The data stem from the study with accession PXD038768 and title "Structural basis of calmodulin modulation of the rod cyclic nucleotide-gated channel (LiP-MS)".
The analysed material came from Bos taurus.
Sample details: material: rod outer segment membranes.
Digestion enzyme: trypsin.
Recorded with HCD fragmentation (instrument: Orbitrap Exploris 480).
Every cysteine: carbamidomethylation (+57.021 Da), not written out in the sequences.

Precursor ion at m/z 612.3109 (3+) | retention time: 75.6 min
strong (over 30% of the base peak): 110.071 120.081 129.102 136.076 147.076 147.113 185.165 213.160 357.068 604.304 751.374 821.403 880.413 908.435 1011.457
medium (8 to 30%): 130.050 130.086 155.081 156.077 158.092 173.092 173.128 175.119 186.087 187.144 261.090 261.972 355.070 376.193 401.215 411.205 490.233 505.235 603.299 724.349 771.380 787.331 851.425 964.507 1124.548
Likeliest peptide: SGKQPSQTLSPSDFLDK (prob. 90%)
Modified residues: none
Calculated monoisotopic mass: 1833.9109 Da
Mass error: +0.0 ppm
Share of listed intensity explained: 22%
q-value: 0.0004
From protein: Glycine receptor alpha 2 (GLRA2, G5E5K0)
Residues: 34-50
Measured neutral mass: 1833.911 Da
Ion assignments: 120.081 is imm F | 129.102 is y1-H2O | 130.086 is y1-NH3 | 147.113 is y1 | 401.215 is b4 | 411.205 is y7++ | 724.349 is y6 | 821.403 is y7 | 908.435 is y8
Looks chimeric with: VLMEFVENSR (2+, m/z 612.31): 175.119 is y1 | 213.160 is b2 | 376.193 is y3 | 505.235 is y4 | 604.304 is y5 | 751.374 is y6 | 880.413 is y7 | 1011.457 is y8